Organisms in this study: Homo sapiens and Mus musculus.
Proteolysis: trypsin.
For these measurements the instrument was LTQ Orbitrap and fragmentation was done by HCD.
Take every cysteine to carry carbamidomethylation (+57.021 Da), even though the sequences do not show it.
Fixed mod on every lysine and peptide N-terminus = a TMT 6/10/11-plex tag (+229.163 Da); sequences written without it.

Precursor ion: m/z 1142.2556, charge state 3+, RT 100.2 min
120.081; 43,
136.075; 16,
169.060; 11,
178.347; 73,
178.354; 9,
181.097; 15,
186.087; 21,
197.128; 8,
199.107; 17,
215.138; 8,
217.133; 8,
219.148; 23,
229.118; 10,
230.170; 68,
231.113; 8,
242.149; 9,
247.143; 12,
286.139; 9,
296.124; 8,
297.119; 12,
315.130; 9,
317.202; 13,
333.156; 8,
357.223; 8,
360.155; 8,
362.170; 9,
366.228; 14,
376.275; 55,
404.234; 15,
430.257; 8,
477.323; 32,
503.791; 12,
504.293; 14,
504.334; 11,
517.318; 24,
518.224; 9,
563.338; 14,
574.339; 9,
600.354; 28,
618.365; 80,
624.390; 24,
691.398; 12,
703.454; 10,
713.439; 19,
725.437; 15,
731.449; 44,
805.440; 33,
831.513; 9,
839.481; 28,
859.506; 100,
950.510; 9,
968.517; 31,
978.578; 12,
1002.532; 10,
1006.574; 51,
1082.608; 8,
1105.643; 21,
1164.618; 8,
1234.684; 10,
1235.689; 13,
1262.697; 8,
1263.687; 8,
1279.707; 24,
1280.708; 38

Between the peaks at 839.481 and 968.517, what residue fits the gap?
The spacing comes out at 129.036. That corresponds to glutamate (E), residue mass 129.043.

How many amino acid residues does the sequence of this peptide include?
It contains 26 residues.

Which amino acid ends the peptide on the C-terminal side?
K, that is, lysine.

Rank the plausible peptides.
SSLTIQFVEGQFVDSYDPTIENTFTK, confident

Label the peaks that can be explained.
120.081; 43 imm F,
136.075; 16 imm Y,
169.060; 11 ?,
178.347; 73 ?,
178.354; 9 ?,
181.097; 15 int PT-H2O,
186.087; 21 int GQ,
197.128; 8 int LT-H2O,
199.107; 17 int PT,
215.138; 8 int LT,
217.133; 8 ?,
219.148; 23 int FV-CO,
229.118; 10 int VE,
230.170; 68 tag ion,
231.113; 8 ?,
242.149; 9 int IQ,
247.143; 12 int FV,
286.139; 9 int VEG,
296.124; 8 ?,
297.119; 12 int EGQ-H2O,
315.130; 9 int EGQ,
317.202; 13 b1,
333.156; 8 int GQF,
357.223; 8 ?,
360.155; 8 ?,
362.170; 9 int FVD,
366.228; 14 ?,
376.275; 55 y1,
404.234; 15 b2,
430.257; 8 ?,
477.323; 32 y2,
503.791; 12 ?,
504.293; 14 ?,
504.334; 11 ?,
517.318; 24 b3,
518.224; 9 ?,
563.338; 14 ?,
574.339; 9 ?,
600.354; 28 b4-H2O,
618.365; 80 b4,
624.390; 24 y3,
691.398; 12 ?,
703.454; 10 a5,
713.439; 19 b5-H2O,
725.437; 15 y4,
731.449; 44 b5,
805.440; 33 ?,
831.513; 9 a6,
839.481; 28 y5,
859.506; 100 b6,
950.510; 9 y6-H2O,
968.517; 31 y6,
978.578; 12 a7,
1002.532; 10 ?,
1006.574; 51 b7,
1082.608; 8 ?,
1105.643; 21 b8,
1164.618; 8 ?,
1234.684; 10 b9,
1235.689; 13 b9+i,
1262.697; 8 ?,
1263.687; 8 ?,
1279.707; 24 y9,
1280.708; 38 y9+i

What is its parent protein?
GTP-binding protein Rheb (RHEB, Q15382, Homo sapiens), residues 20 to 45; it is shared, with other genes numbering 1.

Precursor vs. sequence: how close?
Using the theoretical m/z of 1142.2570, one obtains an error of -1.2 ppm.

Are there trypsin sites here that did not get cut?
There are none.

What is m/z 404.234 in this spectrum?
m/z 404.234 is identified as b2, representing the first 2 residues (SS), charge 1+.